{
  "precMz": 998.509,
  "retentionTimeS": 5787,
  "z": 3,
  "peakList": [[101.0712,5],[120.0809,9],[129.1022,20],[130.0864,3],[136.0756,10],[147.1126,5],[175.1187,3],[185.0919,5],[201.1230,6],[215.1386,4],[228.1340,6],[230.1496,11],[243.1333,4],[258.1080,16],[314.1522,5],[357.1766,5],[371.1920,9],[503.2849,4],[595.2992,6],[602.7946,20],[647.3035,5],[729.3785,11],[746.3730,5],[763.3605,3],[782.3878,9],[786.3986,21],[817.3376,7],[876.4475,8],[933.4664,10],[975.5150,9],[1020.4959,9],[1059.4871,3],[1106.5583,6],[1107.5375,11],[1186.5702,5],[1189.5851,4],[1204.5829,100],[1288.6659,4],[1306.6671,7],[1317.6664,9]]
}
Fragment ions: 1204.5829 y11 | 786.3986 y7 | 129.1022 y1-H2O | 602.7946 y11^2 | 258.1080 internal QE | 1107.5375 y10 | 729.3785 y6 | 230.1496 b2 | 933.4664 y8 | 136.0756 imm. Y | 1020.4959 y9 | 782.3878 b14^2 | 371.1920 internal QEL | 120.0809 imm. F | 1317.6664 y12 | 975.5150 b9 | 876.4475 b8 | 1306.6671 b12 | 228.1340 internal VQ | 595.2992 b11-H2O^2 | 201.1230 internal TV | 1106.5583 b10 | 647.3035 internal PDGTYI | 147.1126 y1 | 185.0919 internal PS | 357.1766 internal VQE | 1186.5702 y11-H2O | 101.0712 imm. Q | 215.1386 internal EL-CO | 503.2849 y4 | 1288.6659 b12-H2O | 1189.5851 b11-H2O | 243.1333 internal EL | 130.0864 y1-NH3 | 763.3605 b7
Suggested sequence: TKPDGTYIVMTVQELLPSSFGPEDLQK
Confidence: 0.99
Modified residues: none | Monoisotopic mass: 2992.5103 Da | Share of listed intensity explained: 94% | Backbone bonds with an ion: 16 of 26 | Measured neutral mass: 2992.505 Da

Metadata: Origin (species): Homo sapiens. Recorded for this sample: material: saliva; clinical group: healthy; fraction: 8. Fragment ions were generated by HCD.